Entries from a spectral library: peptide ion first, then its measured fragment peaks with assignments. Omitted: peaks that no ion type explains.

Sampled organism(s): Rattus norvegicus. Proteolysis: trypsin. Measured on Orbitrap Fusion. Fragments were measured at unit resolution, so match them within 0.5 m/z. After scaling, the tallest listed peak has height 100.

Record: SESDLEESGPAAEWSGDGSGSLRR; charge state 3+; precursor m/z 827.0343
175.19 14 y1
189.11 43 a2
199.18 7 b2-H2O
217.12 51 b2
294.88 10 y5^2+
401.21 9 b4-H2O
504.22 14 a5
532.24 7 b5
589.29 10 y11^2+
653.92 7 y12^2+
732.47 32 y7
773.38 32 y15^2+
802.05 28 y16^2+
845.62 100 y17^2+
900.97 38 y18-H2O^2+
910.31 64 y18^2+
974.50 74 y19^2+
1031.30 17 y20^2+ or b10
1132.26 82 y22^2+
Confidence in the match: high